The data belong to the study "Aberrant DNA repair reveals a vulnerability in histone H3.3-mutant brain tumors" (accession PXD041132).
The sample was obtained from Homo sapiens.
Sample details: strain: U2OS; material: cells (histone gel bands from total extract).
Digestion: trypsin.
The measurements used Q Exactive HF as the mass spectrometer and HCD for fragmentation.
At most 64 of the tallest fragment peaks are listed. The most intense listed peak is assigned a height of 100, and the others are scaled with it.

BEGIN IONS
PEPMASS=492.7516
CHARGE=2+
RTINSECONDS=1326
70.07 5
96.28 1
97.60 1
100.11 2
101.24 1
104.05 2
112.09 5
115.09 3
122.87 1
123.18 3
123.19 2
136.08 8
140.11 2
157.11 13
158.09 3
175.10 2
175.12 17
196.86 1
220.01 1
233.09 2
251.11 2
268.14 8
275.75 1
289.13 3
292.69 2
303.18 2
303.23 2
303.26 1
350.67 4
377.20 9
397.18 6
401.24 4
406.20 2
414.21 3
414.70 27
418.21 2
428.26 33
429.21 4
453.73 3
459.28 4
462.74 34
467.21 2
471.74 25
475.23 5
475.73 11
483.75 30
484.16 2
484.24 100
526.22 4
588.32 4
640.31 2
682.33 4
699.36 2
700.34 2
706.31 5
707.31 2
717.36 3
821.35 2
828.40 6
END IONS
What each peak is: 112.09 (immonium R-NH3), 157.11 (y1-H2O), 158.09 (y1-NH3), 175.12 (y1), 268.14 (b2), 303.18 (y2), 350.67 (y5-NH3^2), 397.18 (b3), 414.21 (internal ERQ), 459.28 (y3), 483.75 (precursor-H2O^2), 484.24 (precursor-NH3^2), 526.22 (b4), 588.32 (y4), 682.33 (b5), 699.36 (y5-H2O), 700.34 (y5-NH3), 717.36 (y5)
What it could be: {"[-17.0265]-QREERQR": "99%"}
Chemical formula: C38H65N17O14
Monoisotopic mass: 983.4897 Da
Bonds covered: 5 of 6
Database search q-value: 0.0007
Protein: Splicing factor 45 (RBM17, Q96I25)
Position in protein: 115-121
Neutral mass: 983.489 Da